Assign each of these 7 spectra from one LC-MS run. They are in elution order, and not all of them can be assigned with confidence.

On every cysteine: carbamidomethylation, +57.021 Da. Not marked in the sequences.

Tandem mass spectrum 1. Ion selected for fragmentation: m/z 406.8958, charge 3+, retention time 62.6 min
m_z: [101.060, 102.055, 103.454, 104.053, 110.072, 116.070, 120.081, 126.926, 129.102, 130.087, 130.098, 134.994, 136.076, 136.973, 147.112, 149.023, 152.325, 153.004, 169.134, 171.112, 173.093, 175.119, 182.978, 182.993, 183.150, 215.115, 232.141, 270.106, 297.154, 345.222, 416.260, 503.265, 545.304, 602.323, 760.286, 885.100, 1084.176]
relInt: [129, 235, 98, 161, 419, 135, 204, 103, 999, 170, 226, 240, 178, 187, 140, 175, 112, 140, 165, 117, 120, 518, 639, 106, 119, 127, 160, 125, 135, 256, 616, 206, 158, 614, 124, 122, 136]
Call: KATAMLGEALGR selected as M+1 0.99
Modified residues: none | Formula: C51H92N16O16S | Calculated mass: 1216.6598 Da
Peaks accounted for: 102.055 -> imm. E; 104.053 -> imm. M; 175.119 -> y1; 215.115 -> y2-NH3; 232.141 -> y2; 345.222 -> y3; 416.260 -> y4; 503.265 -> b5; 545.304 -> y5; 602.323 -> y6

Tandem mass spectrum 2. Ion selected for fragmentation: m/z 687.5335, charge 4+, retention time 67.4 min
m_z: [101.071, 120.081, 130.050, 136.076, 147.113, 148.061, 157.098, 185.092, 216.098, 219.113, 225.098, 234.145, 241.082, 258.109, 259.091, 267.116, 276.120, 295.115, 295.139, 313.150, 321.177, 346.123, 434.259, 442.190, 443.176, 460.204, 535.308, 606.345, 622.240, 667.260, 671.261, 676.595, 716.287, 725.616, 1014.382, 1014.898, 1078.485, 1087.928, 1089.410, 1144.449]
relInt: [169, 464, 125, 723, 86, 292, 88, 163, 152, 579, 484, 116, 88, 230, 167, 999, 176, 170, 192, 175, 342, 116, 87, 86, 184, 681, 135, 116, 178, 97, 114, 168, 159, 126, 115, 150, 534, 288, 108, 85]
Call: SHGGAGDNGGGDDSKHGAGDDYFIPSQE 0.90
Modified residues: none | Formula: C112H159N35O47 | Calculated mass: 2746.1128 Da
Peaks accounted for: 101.071 -> imm. Q; 120.081 -> imm. F; 130.050 -> y1-H2O; 136.076 -> imm. Y; 148.061 -> y1; 157.098 -> PS-CO internal; 185.092 -> PS internal; 216.098 -> SQ internal; 225.098 -> b2; 258.109 -> y2-H2O; 259.091 -> y2-NH3; 276.120 -> y2; 295.139 -> PSQ-H2O internal; 313.150 -> PSQ internal; 346.123 -> y3-NH3; 442.190 -> y4-H2O; 443.176 -> y4-NH3; 460.204 -> y4; 622.240 -> b21(3+); 676.595 -> b22(3+); 716.287 -> b16-H2O(2+); 725.616 -> b23(3+); 1014.382 -> b22(2+); 1087.928 -> b23(2+); 1144.449 -> b24(2+)

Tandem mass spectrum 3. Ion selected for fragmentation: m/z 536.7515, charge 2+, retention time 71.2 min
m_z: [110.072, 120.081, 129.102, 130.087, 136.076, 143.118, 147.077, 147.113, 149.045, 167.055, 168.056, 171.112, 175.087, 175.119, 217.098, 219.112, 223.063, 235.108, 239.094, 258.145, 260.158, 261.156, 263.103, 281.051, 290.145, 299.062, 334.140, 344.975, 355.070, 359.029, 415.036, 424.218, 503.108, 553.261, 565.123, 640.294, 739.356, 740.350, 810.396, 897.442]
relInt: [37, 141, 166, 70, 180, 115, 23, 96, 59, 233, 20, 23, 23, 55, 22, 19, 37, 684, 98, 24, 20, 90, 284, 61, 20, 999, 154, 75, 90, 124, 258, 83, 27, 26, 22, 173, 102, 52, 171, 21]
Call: DFAVSEYNK 0.99
Modified residues: none | Formula: C48H69N11O17 | Calculated mass: 1071.4873 Da
Peaks accounted for: 120.081 -> imm. F; 129.102 -> y1-H2O; 130.087 -> y1-NH3; 136.076 -> imm. Y; 143.118 -> AV-CO internal; 147.113 -> y1; 171.112 -> AV internal; 219.112 -> FA internal; 235.108 -> a2; 258.145 -> AVS internal; 261.156 -> y2; 263.103 -> b2; 334.140 -> b3; 424.218 -> y3; 553.261 -> y4; 640.294 -> y5; 739.356 -> y6; 810.396 -> y7

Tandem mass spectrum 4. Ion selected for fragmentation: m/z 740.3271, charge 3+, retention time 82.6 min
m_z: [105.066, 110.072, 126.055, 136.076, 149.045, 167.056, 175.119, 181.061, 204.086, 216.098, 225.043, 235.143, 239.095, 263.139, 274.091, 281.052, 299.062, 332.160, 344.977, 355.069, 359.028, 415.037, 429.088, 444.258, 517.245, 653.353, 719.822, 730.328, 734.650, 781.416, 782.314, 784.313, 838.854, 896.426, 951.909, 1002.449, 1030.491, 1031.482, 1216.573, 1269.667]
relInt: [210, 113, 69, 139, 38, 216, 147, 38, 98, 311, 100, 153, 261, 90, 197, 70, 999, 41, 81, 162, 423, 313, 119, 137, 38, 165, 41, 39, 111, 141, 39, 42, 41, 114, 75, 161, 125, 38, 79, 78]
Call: SQTNLTDCPFHDQPHLMR with a sodium ion in place of a proton (+21.982 Da); the site is not settled 0.40 / something unlisted 0.60
Peaks accounted for: 110.072 -> imm. H; 175.119 -> y1; 216.098 -> b2; 517.245 -> y8(2+); 653.353 -> y5; 734.650 -> prec-NH3(3+); 781.416 -> y6; 782.314 -> b7; 896.426 -> y7; 951.909 -> y15(2+); 1002.449 -> y16(2+)

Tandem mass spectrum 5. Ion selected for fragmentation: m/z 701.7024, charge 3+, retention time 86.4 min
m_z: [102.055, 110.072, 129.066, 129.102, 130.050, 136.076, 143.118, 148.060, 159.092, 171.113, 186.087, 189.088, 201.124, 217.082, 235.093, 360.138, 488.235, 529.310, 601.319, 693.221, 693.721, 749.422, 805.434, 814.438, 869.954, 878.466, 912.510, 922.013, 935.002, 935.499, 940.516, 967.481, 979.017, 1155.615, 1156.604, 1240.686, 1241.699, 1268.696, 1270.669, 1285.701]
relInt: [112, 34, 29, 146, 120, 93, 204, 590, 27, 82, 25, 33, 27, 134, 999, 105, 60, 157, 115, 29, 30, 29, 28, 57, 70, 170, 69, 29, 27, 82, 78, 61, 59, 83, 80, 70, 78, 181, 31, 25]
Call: GLTTRPGSGLTNIKTEEISE 0.90
Modified residues: none | Formula: C88H151N25O34 | Calculated mass: 2102.0855 Da
Peaks accounted for: 102.055 -> imm. E; 130.050 -> y1-H2O; 143.118 -> a2; 148.060 -> y1; 171.113 -> b2; 201.124 -> IS internal; 217.082 -> y2-H2O; 235.093 -> y2; 360.138 -> TEE internal; 488.235 -> KTEE internal; 529.310 -> b5; 749.422 -> b15(2+); 805.434 -> b16-NH3(2+); 869.954 -> b17-NH3(2+); 878.466 -> b17(2+); 935.002 -> b18(2+); 940.516 -> b10; 1155.615 -> b12; 1268.696 -> b13

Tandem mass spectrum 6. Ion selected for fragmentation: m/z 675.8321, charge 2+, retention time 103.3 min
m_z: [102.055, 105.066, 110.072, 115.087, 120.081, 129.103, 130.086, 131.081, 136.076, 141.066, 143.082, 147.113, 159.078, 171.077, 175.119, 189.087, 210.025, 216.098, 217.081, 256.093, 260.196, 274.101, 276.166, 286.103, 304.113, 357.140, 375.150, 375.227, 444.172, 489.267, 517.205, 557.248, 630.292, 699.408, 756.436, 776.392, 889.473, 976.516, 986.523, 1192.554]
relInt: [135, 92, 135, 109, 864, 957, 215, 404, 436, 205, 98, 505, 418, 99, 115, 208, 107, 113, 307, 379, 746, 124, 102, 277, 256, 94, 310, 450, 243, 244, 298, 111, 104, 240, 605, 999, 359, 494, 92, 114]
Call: ASDTSITWNN(deam)LK 0.95
Modified residues: deamidation on N10 | Formula: C58H91N15O22 | Calculated mass: 1349.6463 Da
Peaks accounted for: 129.103 -> y1-H2O; 130.086 -> y1-NH3; 131.081 -> a2; 141.066 -> b2-H2O; 147.113 -> y1; 159.078 -> b2; 171.077 -> TS-H2O internal; 189.087 -> TS internal; 217.081 -> DT internal; 256.093 -> b3-H2O; 260.196 -> y2; 274.101 -> b3; 286.103 -> SDT-H2O internal; 304.113 -> SDT internal; 357.140 -> b4-H2O; 375.150 -> b4; 375.227 -> y3; 444.172 -> b5-H2O; 489.267 -> y4; 517.205 -> TWNN(deam) internal; 557.248 -> b6-H2O; 776.392 -> y6; 889.473 -> y7; 976.516 -> y8

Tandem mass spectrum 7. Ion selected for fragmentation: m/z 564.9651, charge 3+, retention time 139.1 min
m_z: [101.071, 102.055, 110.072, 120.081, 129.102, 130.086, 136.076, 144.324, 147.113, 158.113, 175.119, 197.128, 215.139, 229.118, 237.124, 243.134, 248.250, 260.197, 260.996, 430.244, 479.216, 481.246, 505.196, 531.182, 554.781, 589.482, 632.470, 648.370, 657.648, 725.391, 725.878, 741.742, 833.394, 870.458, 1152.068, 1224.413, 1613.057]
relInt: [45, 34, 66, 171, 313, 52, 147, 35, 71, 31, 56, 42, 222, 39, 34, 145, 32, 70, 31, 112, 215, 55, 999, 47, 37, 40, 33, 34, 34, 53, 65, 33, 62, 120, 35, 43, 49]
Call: LEIDLFKGDQLMNR selected as M+1 0.90
Modified residues: none | Formula: C74H122N20O23S | Calculated mass: 1690.8712 Da
Peaks accounted for: 101.071 -> imm. Q; 102.055 -> imm. E; 120.081 -> imm. F; 175.119 -> y1; 215.139 -> a2; 243.134 -> b2; 430.244 -> b7(2+); 481.246 -> y8(2+); 554.781 -> y9(2+); 833.394 -> y7

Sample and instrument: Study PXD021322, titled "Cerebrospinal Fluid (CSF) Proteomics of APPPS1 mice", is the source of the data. This sample is of Mus musculus origin. The study explores proteome changes in the cerebrospinal fluid of APPPS1 transgenic mice, a model of β-amyloidosis, across age and disease. The aim is to relate cerebrospinal fluid protein changes to disease-state microglia signatures. Conditions of this sample: material: cerebrospinal fluid; time: adult. The proteins had been digested by trypsin. The fragmentation method was HCD, and the measurements were made on Q Exactive.